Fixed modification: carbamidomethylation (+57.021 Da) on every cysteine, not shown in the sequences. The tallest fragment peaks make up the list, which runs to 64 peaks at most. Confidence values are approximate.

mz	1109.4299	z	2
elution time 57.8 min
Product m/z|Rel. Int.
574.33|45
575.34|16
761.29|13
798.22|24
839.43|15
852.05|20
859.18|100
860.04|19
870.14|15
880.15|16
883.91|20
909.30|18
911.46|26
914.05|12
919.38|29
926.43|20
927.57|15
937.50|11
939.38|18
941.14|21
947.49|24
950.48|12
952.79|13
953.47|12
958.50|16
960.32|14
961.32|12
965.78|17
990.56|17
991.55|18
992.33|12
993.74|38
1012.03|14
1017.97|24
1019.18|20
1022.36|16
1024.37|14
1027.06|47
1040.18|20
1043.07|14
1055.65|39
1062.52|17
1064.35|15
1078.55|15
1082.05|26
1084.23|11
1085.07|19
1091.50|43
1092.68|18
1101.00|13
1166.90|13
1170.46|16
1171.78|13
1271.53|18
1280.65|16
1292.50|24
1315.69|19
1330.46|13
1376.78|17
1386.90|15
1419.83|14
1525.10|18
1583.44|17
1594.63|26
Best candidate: CAGMSKYQEDTCYGDAGSAF (prob. 99%)
Mods: only the fixed ones
Chemical formula: C91H132N24O35S3
Theoretical neutral mass: 2216.8449 Da
Precursor error: +0.2 ppm
Matched intensity: 25%
Source protein: Haptoglobin (HP, P00738)
Location: 340-359
Measured neutral mass: 2216.845 Da
Order taken from the database: C1-A2, G3-K6, C12-Y13, G14-A19
What each peak is:
798.22: b7
909.30: b8-NH3
926.43: b8
927.57: b8 M+1
947.49: y9
993.74: y18++
1027.06: b19++
1055.65: b9
1170.46: b10
1271.53: b11
1292.50: y12
1583.44: y14
1594.63: b13

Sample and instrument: The specimen is from Homo sapiens. Experimental condition: method: Orbitrap Fusion Lumos, chymotrypsin digest, CID. The peptides result from digestion with chymotrypsin. The fragmentation method was CID. Expect fragment mass errors of up to 0.5 m/z.